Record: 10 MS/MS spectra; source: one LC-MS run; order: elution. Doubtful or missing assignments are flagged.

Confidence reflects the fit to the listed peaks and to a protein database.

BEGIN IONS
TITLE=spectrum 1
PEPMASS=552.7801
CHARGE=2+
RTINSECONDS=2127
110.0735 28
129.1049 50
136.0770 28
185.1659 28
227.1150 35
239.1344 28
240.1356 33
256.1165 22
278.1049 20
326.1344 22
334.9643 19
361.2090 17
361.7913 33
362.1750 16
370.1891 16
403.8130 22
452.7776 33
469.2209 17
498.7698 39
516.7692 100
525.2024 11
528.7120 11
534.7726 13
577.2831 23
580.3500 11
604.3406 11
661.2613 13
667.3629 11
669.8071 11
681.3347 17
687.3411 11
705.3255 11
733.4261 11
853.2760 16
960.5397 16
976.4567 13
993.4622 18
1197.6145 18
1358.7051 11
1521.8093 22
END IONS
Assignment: unassigned

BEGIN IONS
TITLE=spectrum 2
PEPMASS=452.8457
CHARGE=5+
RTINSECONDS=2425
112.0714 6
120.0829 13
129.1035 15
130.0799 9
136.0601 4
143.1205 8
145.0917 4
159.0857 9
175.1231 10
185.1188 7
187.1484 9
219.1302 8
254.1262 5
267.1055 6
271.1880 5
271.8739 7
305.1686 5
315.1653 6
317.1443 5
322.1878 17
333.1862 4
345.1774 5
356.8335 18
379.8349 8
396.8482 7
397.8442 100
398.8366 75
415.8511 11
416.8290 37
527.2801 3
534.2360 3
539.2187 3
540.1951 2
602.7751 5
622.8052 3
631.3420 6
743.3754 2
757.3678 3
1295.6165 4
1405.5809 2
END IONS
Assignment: no peptide assigned

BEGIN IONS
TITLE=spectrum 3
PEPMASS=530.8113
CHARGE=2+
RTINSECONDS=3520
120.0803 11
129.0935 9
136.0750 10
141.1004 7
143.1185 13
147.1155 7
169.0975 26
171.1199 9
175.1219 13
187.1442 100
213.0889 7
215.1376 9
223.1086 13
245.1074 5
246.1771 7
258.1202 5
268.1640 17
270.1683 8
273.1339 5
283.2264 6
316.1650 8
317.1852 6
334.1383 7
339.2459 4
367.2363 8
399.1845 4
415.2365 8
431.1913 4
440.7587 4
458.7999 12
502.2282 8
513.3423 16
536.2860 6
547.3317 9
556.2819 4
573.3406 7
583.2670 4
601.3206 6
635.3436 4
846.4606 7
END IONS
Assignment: not identified

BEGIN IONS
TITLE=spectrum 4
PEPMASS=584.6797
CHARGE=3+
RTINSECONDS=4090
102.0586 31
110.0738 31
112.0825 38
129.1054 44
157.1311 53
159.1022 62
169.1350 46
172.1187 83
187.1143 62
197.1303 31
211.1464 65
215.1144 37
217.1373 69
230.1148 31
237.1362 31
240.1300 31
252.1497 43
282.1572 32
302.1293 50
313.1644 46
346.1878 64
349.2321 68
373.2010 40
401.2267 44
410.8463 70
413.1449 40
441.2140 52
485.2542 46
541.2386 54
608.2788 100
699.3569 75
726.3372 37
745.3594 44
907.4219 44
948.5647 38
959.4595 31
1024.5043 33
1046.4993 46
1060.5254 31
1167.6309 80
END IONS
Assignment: no peptide assigned

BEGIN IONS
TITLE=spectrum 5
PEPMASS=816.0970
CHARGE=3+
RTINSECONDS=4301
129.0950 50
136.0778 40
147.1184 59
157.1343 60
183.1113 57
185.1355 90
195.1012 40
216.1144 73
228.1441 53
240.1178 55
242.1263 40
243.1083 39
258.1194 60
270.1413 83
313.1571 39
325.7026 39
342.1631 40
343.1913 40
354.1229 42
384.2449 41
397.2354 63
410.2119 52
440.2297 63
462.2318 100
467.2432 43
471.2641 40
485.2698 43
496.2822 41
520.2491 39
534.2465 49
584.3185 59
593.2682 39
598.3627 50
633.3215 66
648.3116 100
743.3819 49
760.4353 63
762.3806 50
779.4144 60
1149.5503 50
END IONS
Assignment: not identified

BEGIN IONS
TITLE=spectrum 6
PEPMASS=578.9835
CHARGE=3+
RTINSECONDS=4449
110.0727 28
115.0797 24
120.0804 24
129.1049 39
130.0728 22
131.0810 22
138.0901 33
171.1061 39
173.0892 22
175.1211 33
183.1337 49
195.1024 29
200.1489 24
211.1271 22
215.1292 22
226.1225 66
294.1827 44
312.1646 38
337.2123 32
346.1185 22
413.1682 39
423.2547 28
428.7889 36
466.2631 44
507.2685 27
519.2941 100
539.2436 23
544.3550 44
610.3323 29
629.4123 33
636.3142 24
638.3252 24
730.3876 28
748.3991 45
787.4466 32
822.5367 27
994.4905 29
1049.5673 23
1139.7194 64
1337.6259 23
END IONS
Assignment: TPPGLPVDLPGTAPQFK
Match probability: 85%
PTMs: none; Elemental formula: C81H127N19O23; Calculated monoisotopic mass: 1733.9352 Da; Explained intensity: 21%
Peak identities:
ion	m/z
y2	294.1827
y4	519.2941
y7	748.3991
b5	466.2631
y7-H2O	730.3876
imm(F)	120.0804

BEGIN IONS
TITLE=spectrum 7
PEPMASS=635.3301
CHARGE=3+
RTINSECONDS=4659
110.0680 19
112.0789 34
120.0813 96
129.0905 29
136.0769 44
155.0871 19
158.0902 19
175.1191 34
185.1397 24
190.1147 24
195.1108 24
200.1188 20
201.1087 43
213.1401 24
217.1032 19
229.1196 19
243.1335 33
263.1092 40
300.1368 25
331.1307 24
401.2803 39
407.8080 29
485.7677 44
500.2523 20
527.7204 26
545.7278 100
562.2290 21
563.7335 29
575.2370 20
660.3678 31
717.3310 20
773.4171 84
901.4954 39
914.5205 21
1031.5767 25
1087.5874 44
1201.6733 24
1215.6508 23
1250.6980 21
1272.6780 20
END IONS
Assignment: GAFDIEALGEKGAEDLIR
Match probability: 85%
PTMs: none; Elemental formula: C83H134N22O29; Calculated monoisotopic mass: 1902.9687 Da; Explained intensity: 27%
Peak identities:
ion	m/z
y1	175.1191
y3	401.2803
y7	773.4171
y8	901.4954
y10	1087.5874
y1-NH3	158.0902
imm(F)	120.0813

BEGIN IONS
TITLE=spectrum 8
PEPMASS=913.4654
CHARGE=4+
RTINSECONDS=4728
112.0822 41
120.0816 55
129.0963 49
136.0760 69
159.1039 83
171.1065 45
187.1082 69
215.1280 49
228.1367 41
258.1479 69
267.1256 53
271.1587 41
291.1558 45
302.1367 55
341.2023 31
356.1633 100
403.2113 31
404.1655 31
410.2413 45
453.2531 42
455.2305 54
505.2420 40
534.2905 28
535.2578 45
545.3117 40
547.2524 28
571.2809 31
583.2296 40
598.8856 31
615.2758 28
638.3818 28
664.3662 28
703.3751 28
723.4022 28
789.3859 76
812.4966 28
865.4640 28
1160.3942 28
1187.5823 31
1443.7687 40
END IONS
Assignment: none found

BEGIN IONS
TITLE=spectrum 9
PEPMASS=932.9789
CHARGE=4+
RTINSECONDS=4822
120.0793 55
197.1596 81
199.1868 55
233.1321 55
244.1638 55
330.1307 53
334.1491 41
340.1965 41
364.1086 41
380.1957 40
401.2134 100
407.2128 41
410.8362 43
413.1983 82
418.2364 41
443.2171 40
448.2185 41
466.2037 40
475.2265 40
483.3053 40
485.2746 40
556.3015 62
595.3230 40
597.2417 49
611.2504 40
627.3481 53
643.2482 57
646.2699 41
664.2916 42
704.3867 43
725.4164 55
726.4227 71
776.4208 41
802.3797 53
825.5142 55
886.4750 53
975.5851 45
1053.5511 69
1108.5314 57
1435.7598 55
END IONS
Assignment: no confident match

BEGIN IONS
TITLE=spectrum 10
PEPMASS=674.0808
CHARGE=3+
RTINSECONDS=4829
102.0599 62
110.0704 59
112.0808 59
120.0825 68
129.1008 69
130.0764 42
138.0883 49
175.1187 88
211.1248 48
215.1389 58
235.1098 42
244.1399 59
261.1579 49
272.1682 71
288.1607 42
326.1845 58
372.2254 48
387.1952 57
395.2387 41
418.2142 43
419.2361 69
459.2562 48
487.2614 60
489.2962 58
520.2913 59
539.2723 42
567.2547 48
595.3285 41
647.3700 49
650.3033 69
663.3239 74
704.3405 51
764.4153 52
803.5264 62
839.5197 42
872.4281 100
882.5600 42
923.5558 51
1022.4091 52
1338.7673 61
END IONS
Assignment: no confident match

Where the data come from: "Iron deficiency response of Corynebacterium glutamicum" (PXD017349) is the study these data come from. Sample: Corynebacterium glutamicum ATCC 13032. Experimental condition: strain: ATCC 13032; genotype: wild type; material: cells; medium: glucose minimal medium; time: late exponential phase; treatment: regular iron; dose: 36 µM iron. Digestion was done with trypsin. Mass spectrometer used: TripleTOF 6600.